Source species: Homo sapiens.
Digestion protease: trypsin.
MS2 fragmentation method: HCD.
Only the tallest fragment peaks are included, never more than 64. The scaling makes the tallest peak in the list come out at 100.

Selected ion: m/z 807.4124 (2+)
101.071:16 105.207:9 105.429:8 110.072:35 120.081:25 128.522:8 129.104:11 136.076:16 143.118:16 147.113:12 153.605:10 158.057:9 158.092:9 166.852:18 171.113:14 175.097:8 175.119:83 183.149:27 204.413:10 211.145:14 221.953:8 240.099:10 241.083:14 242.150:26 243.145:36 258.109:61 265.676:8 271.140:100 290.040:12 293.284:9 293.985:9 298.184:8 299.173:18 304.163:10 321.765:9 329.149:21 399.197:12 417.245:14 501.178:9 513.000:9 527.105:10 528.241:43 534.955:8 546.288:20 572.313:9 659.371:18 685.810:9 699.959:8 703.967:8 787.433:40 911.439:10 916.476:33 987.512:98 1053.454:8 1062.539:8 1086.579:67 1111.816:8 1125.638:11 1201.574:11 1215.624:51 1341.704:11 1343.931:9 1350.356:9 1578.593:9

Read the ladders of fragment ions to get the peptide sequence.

The precursor has m/z 807.4124 and charge 2+, which gives a neutral mass of 1612.810 Da.

Series: y; read from: C-terminus; start: water plus a proton (19.018):
y1 175.119: +156.101 = R
y2 304.163: +129.044 = E
y3 417.245: +113.082 = L/I
y4 546.288: +129.043 = E
y5 659.371: +113.083 = L/I
y6 787.433: +128.062 = Q
y7 916.476: +129.043 = E
y8 987.512: +71.036 = A
y9 1086.579: +99.067 = V
y10 1215.624: +129.045 = E
Interval from the last y ion to the full peptide (MH+): 398.19 = a gap of unknown composition

From the N-terminus, the b series, with one proton (1.007) as its origin:
b 158.057: +157.050 = a gap of unknown composition
b 271.140: +113.083 = L/I
b 399.197: +128.057 = Q
b 528.241: +129.044 = E

Sequence with mass gaps: (157.050 Da)LQEVAEQLELER. L = Leu or Ile.

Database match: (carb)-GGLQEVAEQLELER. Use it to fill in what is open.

Gap 157.050 -> (carb)-GG (157.049)
The peptide's calculated mass is 1612.806 Da.

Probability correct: 99%
Fragment annotation:
y1 +R 175.12
y2 +E 304.16
y3 +L 417.25
y4 +E 546.29
y5 +L 659.37
y6 +Q 787.43
y7 +E 916.48
y8 +A 987.51
y9 +V 1086.58
y10 +E 1215.62
b2 +(carb)-GG 158.06
b3 +L 271.14
b4 +Q 399.20
b5 +E 528.24
y1-NH3 158.09
a3 243.15
int(GL-CO) 143.12
int(GL) 171.11
int(QE-H2O) 240.10
int(LQ) 242.15
int(QE) 258.11
int(GLQ) 299.17
int(AEQ) 329.15
imm Q 101.07